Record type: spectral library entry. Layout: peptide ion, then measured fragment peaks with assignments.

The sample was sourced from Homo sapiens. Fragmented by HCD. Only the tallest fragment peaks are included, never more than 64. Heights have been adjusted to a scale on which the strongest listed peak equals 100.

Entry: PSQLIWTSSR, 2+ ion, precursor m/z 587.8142
118.8587 5
120.0815 11
129.1028 7
136.0763 12
147.1130 6
156.8301 6
157.0978 12 a2
169.2177 7
175.1193 11 y1
185.0920 11 b2
194.1698 7
208.1084 16
216.0992 8 internal SQ
227.9330 8
231.3301 7
258.2950 9
271.1416 9
274.0151 12
295.1407 43 b3-18
313.1510 41 b3
323.1355 34
349.1854 12 y3
411.0153 8
416.2688 9
418.7729 42
426.2329 22 b4
450.2332 38 y4
529.3455 10
532.5822 11
579.3468 97
636.3165 100 y5
637.3101 36
719.3961 48
739.4895 47
749.3951 55 y6
789.7756 11
832.4828 22
836.5388 48
862.4794 20 y7
863.4951 14
950.5891 34
990.5466 18 y8
1077.5732 43 y9
Certainty: 0.99